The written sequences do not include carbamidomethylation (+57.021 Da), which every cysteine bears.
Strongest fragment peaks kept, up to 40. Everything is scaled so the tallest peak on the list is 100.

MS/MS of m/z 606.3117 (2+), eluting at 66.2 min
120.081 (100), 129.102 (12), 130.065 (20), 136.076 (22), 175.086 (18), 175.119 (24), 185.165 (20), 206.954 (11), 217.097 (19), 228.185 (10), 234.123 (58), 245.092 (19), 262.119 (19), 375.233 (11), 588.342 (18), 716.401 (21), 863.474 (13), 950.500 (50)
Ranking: {"NFSFQNVISR": "99%"}
PTMs: none
Precursor error: -0.5 ppm
Intensity explained: 72%
Bond coverage: 6 of 9
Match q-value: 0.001
Protein: Mitochondrial F1F0-ATP synthase g subunit (KXV57_005979, A0A229XXF0)
Species: Aspergillus fumigatus
Explained peaks:
120.081 Imm-F
175.119 y1
234.123 a2
245.092 b2-NH3
262.119 b2
375.233 y3
588.342 y5
716.401 y6
863.474 y7
950.500 y8

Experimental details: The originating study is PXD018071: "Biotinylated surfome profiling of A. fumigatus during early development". The origin of the sample is Aspergillus fumigatus CEA10. Sample conditions: strain: CEA10; extract: SDS buffer extract. The proteins underwent trypsin digestion. Recorded on Q Exactive HF.